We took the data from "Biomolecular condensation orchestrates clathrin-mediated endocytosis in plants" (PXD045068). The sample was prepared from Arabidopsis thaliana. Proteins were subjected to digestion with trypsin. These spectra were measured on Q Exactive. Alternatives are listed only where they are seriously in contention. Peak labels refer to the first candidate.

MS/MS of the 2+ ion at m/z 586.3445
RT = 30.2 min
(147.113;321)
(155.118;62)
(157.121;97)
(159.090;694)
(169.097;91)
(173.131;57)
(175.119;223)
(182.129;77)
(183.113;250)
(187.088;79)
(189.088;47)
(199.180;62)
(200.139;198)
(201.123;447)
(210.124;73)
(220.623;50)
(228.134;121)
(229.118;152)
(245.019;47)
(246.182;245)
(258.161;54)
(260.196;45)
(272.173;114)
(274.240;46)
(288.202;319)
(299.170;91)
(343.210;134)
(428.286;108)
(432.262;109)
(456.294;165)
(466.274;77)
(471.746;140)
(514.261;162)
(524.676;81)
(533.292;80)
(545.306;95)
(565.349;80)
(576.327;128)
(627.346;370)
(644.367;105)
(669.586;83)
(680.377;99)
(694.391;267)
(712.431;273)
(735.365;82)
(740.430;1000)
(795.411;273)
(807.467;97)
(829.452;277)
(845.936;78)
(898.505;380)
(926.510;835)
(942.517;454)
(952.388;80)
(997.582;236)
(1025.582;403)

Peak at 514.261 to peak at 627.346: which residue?
Subtraction gives 113.085, which matches the residue mass of leucine or isoleucine (L/I) (113.084).

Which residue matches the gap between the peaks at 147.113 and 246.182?
It works out to 99.069, which fits valine (V) (residue mass 99.068).

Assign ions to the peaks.
147.11 = y1 | 246.18 = y2 | 432.26 = y3 | 514.26 = b4 | 627.35 = b5 | 740.43 = b6 | 926.51 = b7 | 1025.58 = b8 | 898.51 = y7-H2O | 997.58 = y8-H2O | 712.43 = a6 | 201.12 = int. VE-CO | 229.12 = int. VE | 159.09 = immonium W

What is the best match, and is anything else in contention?
RVEEIIWVK
How sure: confident, 98%

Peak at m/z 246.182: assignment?
The peak at m/z 246.182 is y2: the last 2 residues (VK), charge 1+.

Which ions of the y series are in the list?
y1, y2 and y3.